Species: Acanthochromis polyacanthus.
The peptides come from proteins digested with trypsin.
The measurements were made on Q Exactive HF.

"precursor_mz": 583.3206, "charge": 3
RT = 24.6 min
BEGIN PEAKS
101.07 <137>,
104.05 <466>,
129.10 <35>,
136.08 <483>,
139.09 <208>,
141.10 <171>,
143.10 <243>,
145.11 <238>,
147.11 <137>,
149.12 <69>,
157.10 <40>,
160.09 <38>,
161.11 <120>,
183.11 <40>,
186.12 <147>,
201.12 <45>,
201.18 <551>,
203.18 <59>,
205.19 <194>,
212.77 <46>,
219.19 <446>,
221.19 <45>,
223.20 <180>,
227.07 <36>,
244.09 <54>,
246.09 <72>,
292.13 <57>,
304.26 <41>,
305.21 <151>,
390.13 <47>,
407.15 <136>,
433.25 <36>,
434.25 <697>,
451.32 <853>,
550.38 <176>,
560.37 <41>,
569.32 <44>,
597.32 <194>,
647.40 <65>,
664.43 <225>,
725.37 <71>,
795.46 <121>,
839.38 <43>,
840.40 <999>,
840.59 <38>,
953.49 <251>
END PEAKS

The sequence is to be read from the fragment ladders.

The neutral mass is 1746.940 Da for the 3+ precursor at m/z 583.3206.

y ladder, starting at 19.018 for water plus a proton, read from the C-terminus:
y1 451.32: +432.30 = K(+304.21)
y2 550.38: +99.06 = V
y3 664.43: +114.05 = N
y4 795.46: +131.03 = M
From the final y ion to the full peptide (MH+): 952.49 = an unassigned stretch

The b ladder begins at 1.007 (a proton) and is read from the N-terminus:
b1 434.25: +433.24 = E with the terminal +304.21
b2 597.32: +163.07 = Y
b3 725.37: +128.05 = Q
b4 840.40: +115.03 = D
b5 953.49: +113.09 = L/I

The peptide assignment is [iTRAQ8plex]-EYQDLMNVK[iTRAQ8plex], for which the calculated mass is 1746.944 Da. The mass differences alone cannot distinguish L from I.

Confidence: very high, 99%
Peak assignments:
mz,ion
101.07,imm Q
104.05,imm M
136.08,imm Y
244.09,int(QD)
246.09,int(MN)
292.13,int(YQ)
305.21,whole tag
407.15,int(YQD)
434.25,b1
451.32,y1
550.38,y2
569.32,a2
597.32,b2
647.40,y3-NH3
664.43,y3
725.37,b3
795.46,y4
840.40,b4
953.49,b5